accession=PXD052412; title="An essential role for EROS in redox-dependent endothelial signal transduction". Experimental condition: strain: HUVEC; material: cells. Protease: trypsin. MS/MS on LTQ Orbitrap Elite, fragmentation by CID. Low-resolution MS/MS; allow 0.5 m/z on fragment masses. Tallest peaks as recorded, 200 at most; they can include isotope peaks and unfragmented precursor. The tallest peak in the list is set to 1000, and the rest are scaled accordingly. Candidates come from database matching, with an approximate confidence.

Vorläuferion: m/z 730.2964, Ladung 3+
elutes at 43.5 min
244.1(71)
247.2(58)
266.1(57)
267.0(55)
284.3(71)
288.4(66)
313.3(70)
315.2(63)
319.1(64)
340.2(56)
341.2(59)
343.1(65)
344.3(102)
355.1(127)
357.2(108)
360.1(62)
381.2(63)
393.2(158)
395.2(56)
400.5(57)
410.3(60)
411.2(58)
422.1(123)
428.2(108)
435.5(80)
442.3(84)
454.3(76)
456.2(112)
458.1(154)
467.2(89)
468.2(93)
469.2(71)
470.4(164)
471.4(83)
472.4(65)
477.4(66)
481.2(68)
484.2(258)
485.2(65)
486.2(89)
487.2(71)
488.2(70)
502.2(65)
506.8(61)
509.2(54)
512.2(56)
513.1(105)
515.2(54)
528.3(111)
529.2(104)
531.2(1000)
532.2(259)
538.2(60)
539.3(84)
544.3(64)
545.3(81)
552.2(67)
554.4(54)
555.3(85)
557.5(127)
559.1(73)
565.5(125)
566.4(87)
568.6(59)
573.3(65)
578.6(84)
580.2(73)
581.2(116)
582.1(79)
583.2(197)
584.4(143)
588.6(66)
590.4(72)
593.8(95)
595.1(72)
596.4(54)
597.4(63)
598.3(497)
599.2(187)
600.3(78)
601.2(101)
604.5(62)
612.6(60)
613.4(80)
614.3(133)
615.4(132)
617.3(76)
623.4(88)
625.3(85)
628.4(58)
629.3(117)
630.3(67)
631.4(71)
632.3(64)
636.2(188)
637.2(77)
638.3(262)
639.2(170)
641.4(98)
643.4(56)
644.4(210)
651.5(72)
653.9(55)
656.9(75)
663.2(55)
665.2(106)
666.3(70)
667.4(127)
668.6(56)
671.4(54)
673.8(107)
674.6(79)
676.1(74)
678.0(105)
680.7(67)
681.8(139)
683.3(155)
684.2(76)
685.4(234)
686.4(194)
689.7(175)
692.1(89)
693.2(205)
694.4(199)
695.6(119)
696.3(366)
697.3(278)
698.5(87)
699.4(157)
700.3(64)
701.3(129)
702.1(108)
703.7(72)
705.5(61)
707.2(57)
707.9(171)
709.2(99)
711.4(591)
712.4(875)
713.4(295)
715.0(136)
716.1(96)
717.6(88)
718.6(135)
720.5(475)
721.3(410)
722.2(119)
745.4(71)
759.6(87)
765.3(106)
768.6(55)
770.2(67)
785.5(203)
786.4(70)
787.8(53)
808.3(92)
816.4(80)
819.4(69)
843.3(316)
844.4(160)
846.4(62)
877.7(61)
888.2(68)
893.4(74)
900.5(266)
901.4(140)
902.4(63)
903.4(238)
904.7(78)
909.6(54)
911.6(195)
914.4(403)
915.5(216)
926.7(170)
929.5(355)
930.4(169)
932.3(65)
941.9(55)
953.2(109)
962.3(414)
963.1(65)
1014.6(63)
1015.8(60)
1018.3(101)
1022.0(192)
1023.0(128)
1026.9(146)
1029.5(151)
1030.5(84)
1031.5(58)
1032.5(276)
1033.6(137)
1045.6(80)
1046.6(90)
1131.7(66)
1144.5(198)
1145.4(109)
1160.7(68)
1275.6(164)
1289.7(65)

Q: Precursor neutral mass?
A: The value is 2187.867 Da, the product of (m/z − 1.00728) and 3.

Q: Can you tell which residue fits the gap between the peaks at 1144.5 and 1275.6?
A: Gap: 131.1 | Match: methionine (M) | Residue mass: 131.0

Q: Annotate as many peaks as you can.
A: 284.3 is y2, 484.2 is y4, 613.4 is y5, 785.5 is y7, 900.5 is y8, 1029.5 is y9, 1144.5 is y10, 1275.6 is y11, 638.3 is y11++, 673.8 is y12++, 926.7 is y17++, 962.3 is y18++, 395.2 is b4, 696.3 is b7, 843.3 is b8, 914.4 is b9, 1022.0 is b19++, 581.2 is b6 or b11++, 485.2 is y4 iso1, 786.4 is y7 iso1, 844.4 is b8 iso1, 901.4 is y8 iso1, 915.5 is b9 iso1, 1030.5 is y9 iso1, 1145.4 is y10 iso1

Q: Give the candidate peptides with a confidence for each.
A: HEAGGEDFAMDEDGDESIHK (prob. 99%)